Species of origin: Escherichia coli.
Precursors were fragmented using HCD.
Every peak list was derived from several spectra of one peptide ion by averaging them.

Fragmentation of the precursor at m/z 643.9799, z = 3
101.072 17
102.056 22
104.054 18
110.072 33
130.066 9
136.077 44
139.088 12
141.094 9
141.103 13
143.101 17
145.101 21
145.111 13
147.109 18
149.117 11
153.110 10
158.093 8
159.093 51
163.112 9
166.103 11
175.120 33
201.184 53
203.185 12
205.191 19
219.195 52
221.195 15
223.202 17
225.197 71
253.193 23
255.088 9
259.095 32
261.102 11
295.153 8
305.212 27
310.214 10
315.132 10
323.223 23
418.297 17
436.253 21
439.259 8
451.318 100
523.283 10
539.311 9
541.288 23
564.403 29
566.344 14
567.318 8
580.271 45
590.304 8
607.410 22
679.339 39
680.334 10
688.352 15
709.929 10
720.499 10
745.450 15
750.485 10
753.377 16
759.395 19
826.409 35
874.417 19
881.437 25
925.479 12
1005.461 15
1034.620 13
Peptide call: [iTRAQ8plex]-C[Carbamidomethyl]DVFVMDAFGTAHR (very strong)
Chemical formula: C77[13C]7H128N23[15N]O24S2
Monoisotopic mass: 1928.9180 Da
Matched intensity: 27%
Cleavages seen: 9 of 13
From protein: Phosphoglycerate kinase (pgk, P0A799)
Residues: 133-146
Protein's organism: Escherichia coli
Stretches of unproven order: C1-D2, G10-H13
Marked peaks: {"y1": 175.120, "y5": 541.288, "y6": 688.352, "y7": 759.395, "y8": 874.417, "y9": 1005.461, "b2": 580.271, "b3": 679.339, "b4": 826.409, "b5": 925.479, "y1-NH3": 158.093, "y2-NH3": 295.153, "y5-H2O": 523.283, "imm. M": 104.054, "imm. H": 110.072, "cleaved tag": 305.212, "b3+i": 680.334}